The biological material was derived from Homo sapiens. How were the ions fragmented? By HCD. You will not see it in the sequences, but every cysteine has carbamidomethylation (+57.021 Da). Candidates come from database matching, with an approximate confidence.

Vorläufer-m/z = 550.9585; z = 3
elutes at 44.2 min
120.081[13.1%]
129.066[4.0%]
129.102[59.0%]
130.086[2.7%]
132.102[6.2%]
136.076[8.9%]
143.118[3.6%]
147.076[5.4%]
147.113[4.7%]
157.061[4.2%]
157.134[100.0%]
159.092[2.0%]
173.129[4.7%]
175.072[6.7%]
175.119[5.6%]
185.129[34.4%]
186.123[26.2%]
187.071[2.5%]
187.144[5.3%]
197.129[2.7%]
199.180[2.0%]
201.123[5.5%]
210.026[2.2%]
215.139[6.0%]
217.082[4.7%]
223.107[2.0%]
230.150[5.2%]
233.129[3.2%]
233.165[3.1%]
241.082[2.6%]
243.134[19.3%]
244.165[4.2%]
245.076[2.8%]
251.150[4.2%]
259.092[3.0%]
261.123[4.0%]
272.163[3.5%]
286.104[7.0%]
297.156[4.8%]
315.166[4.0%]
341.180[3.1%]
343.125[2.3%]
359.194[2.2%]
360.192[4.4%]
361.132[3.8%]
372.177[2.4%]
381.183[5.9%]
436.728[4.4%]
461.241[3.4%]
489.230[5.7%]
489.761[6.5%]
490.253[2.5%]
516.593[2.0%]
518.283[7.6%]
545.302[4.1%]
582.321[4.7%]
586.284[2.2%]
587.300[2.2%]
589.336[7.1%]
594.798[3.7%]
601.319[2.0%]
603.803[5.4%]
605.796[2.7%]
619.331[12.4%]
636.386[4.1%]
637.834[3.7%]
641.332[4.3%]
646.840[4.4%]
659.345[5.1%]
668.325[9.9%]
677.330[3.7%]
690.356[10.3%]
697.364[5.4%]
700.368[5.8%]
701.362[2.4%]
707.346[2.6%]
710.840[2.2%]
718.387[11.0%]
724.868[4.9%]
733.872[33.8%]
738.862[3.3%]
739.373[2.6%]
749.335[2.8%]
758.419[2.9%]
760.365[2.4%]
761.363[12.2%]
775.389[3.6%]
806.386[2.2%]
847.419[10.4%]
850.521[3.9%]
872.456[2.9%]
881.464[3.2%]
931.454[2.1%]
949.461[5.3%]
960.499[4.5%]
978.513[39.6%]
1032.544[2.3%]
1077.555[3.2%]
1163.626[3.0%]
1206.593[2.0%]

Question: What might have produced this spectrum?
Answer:
1. ALSSEGKPYVTKEEL (prob. 99%)

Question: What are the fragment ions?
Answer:
- 132.102: y1
- 136.076: immonium Y
- 147.076: internal-SS-CO
- 157.061: internal-SS-H2O
- 157.134: a2
- 173.129: internal-LS-CO
- 175.072: internal-SS
- 185.129: b2
- 186.123: internal-GK
- 187.071: internal-EG
- 201.123: internal-LS
- 217.082: internal-SE
- 230.150: internal-TK
- 233.129: internal-PY-CO
- 241.082: internal-EE-H2O
- 243.134: y2-H2O
- 244.165: a3
- 259.092: internal-EE
- 261.123: internal-PY
- 272.163: b3
- 297.156: internal-EGK-H2O
- 315.166: internal-EGK
- 341.180: b4-H2O
- 359.194: b4
- 360.192: internal-PYV
- 372.177: y3-H2O
- 461.241: internal-PYVT
- 489.761: y8++
- 518.283: y4
- 582.321: y10++
- 589.336: internal-PYVTK
- 601.319: y5-H2O
- 619.331: y5
- 637.834: y11-H2O++
- 646.840: y11++
- 690.356: y12++
- 724.868: y13-H2O++
- 733.872: y13++
- 881.464: y7
- 960.499: y8-H2O
- 978.513: y8
- 1032.544: b10
- 1163.626: y10

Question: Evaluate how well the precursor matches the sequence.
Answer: Calculation gives m/z 550.9577, hence an error of +1.5 ppm.